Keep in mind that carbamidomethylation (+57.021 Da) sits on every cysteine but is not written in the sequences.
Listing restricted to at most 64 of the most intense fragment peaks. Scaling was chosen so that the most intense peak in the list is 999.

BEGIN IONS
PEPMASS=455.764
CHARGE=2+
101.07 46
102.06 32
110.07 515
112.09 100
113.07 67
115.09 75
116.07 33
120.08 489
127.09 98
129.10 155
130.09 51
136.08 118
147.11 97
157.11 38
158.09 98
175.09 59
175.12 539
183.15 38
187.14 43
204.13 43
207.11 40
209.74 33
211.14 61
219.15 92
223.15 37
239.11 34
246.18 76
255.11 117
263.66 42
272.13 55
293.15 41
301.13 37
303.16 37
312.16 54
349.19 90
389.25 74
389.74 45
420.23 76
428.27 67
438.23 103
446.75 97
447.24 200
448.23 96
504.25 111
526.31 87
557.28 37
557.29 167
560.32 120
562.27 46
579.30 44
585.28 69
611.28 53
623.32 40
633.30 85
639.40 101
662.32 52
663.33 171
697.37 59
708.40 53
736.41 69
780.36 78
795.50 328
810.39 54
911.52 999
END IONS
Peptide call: DRLHTIR
Certainty: confident
Formula: C38H67N15O11
Backbone bonds with an ion: 6 of 6
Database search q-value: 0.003
From protein: Amyloid beta precursor like protein 2 (Aplp2, P15943)
Residues: 505-511
Organism: Rattus norvegicus
Measured neutral mass: 909.513 Da
Stretches of unproven order: none
Ions assigned: 110.07 Imm-H, 112.09 Imm-R-NH3, 157.11 y1-H2O, 158.09 y1-NH3, 175.12 y1, 255.11 b2-NH3, 263.66 y4++, 303.16 b5-H2O++, 312.16 b5++, 389.25 y3, 389.74 y6-NH3++, 526.31 y4, 623.32 b5, 639.40 y5, 736.41 b6, 795.50 y6

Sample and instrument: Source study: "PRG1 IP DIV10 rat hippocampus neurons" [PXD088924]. Sample origin: Rattus norvegicus. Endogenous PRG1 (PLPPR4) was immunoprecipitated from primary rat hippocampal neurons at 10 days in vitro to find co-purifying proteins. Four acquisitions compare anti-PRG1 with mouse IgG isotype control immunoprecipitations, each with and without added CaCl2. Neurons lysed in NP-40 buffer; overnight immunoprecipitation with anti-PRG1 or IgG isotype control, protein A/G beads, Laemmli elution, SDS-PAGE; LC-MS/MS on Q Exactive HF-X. Conditions of this sample: material: primary hippocampal neurons, immunoprecipitate; time: 10 days in vitro. Proteins were subjected to digestion with trypsin. The mass spectrometer used for acquisition was Q Exactive HF-X. Fragment m/z values are singly charged equivalents where a charge could be assigned, and as recorded otherwise.